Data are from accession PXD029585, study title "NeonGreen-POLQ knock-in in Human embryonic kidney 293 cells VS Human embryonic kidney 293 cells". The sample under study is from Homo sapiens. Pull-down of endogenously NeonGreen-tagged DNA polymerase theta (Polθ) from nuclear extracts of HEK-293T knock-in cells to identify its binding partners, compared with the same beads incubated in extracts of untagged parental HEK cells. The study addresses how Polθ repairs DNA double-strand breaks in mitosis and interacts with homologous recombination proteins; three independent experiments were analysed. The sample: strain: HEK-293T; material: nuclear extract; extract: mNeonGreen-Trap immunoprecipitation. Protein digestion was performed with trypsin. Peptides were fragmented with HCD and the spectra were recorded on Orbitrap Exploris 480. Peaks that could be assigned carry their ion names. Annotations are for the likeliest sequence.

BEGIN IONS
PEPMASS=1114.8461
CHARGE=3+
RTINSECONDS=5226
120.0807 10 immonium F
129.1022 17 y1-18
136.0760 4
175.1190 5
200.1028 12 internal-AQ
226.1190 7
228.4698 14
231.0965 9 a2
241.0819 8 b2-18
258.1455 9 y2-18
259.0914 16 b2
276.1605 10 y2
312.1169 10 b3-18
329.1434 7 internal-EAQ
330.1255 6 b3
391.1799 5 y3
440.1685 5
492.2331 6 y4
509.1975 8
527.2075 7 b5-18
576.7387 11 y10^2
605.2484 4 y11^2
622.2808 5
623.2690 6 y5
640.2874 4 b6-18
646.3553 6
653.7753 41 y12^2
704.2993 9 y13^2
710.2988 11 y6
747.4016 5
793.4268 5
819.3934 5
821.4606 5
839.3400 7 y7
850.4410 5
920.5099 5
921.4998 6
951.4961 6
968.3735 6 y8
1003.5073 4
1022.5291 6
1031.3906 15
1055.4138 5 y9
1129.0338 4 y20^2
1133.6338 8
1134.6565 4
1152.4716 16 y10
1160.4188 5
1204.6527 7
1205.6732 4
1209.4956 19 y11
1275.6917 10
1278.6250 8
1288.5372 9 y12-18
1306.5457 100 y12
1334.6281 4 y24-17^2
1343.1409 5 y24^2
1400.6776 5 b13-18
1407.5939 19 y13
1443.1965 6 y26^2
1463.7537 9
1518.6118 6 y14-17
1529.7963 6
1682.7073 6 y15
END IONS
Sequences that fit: {"EEAQSLEDLAGFKELFQTPGPSEESMTDEK": "99%"}
Mods: none | Chemical formula: C143H220N34O56S | Calculated monoisotopic mass: 3341.5133 Da | Error: +0.9 ppm | Matched intensity: 71% | Order not fixed by the main ion series: S5-L6, E7-A10, G11-L15, F16-Q17, E29-K30